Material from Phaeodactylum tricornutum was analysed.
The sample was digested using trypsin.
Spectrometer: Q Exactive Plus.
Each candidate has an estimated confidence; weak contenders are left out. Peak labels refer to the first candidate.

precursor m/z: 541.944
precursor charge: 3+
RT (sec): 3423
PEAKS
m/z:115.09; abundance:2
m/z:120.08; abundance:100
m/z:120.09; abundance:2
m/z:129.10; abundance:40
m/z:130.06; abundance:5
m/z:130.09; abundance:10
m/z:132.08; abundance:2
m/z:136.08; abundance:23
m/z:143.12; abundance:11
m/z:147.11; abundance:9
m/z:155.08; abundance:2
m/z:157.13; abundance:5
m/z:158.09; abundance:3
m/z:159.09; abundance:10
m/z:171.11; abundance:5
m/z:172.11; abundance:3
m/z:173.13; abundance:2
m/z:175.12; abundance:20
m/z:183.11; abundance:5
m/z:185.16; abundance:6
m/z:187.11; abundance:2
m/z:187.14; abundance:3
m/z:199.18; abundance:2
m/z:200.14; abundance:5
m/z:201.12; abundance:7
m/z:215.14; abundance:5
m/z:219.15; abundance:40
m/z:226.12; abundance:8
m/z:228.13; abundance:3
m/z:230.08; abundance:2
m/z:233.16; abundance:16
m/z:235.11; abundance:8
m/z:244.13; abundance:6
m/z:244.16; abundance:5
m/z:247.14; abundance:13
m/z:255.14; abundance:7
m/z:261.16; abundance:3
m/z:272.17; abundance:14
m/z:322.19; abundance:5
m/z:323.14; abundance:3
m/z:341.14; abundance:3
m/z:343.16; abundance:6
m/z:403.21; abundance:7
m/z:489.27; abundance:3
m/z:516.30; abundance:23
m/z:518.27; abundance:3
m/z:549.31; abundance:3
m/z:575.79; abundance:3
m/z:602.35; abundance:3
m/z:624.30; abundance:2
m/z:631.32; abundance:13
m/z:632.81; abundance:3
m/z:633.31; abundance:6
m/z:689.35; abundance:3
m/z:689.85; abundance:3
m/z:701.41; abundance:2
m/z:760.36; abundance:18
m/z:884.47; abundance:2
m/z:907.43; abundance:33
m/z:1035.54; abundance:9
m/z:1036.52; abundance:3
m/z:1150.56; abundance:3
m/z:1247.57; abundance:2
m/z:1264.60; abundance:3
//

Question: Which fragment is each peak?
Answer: {"175.12": "y1", "272.17": "y2", "403.21": "y3", "516.30": "y4", "631.32": "y5", "760.36": "y6", "907.43": "y7", "1035.54": "y8", "518.27": "y8^2", "1150.56": "y9", "575.79": "y9^2", "1264.60": "y10", "632.81": "y10^2", "689.35": "y11^2", "247.14": "b2", "158.09": "y1-NH3", "255.14": "y2-NH3", "1247.57": "y10-NH3", "219.15": "a2", "200.14": "internal IN-CO", "228.13": "internal IN", "230.08": "internal ND", "233.16": "internal FI-CO", "244.13": "internal DK", "261.16": "internal FI", "343.16": "internal IND", "120.08": "F immonium", "689.85": "y11^2 isotope"}

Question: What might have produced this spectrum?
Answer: VFINDKFEDLMPR
ID confidence: 0.99

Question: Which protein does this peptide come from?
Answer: Heat shock protein Hsp90 (HSP90, B7GEF7), residues 385 to 397.

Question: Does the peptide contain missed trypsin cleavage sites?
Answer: 1, located after K6.

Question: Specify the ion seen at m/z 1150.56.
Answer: Identity of m/z 1150.56: y9 - the last 9 residues (DKFEDLMPR), charge 1+.